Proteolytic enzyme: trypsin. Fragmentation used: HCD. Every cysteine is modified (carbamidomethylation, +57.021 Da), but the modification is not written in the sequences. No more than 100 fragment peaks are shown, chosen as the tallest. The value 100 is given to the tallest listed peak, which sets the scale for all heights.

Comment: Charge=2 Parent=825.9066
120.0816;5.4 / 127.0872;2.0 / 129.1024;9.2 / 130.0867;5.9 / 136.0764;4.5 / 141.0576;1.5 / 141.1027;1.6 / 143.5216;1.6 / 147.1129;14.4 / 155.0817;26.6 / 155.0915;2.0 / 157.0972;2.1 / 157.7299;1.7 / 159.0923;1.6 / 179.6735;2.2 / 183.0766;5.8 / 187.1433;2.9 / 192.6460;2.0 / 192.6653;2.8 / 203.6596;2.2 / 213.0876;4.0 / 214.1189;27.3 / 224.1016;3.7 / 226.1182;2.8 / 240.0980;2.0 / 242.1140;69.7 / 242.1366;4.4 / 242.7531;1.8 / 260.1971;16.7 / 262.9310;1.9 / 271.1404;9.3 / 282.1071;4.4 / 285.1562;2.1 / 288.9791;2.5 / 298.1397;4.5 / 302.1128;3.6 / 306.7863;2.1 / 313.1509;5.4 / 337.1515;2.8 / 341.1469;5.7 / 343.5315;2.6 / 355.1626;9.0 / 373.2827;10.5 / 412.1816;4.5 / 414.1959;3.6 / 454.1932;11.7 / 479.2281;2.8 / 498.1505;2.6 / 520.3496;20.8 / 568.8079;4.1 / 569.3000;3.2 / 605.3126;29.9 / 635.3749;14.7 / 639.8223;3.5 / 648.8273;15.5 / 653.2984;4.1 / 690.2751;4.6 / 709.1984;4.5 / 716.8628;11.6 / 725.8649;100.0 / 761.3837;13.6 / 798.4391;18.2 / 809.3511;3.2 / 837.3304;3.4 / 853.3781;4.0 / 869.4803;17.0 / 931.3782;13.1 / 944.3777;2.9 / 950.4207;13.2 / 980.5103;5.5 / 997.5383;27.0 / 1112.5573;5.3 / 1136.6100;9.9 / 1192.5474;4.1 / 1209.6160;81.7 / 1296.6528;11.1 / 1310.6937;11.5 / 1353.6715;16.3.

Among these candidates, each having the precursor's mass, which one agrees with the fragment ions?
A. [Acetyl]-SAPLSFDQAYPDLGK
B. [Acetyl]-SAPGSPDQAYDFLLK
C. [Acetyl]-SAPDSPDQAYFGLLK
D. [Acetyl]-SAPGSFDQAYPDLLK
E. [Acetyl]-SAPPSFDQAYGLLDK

Candidate B.

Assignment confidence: confident
Annotated peaks: 147.1129 is y1; 260.1971 is y2; 373.2827 is y3; 520.3496 is y4; 635.3749 is y5; 798.4391 is y6; 869.4803 is y7; 997.5383 is y8; 1112.5573 is y9; 1209.6160 is y10; 605.3126 is y10++; 1296.6528 is y11; 648.8273 is y11++; 1353.6715 is y12; 725.8649 is y13++; 761.3837 is y14++; 298.1397 is b3; 355.1626 is b4; 129.1024 is y1-H2O; 130.0867 is y1-NH3; 980.5103 is y8-NH3; 639.8223 is y11-H2O++; 716.8628 is y13-H2O++; 183.0766 is b2-H2O; 337.1515 is b4-H2O; 127.0872 is PG-CO internal; 155.0817 is PG internal; 213.0876 is PD internal; 224.1016 is PGS-H2O internal; 226.1182 is APG internal; 242.1140 is PGS internal; 313.1509 is APGS internal; 341.1469 is PDQ internal; 412.1816 is PDQA internal; 454.1932 is PGSPD internal; 690.2751 is PDQAYD internal; 120.0816 is imm F; 136.0764 is imm Y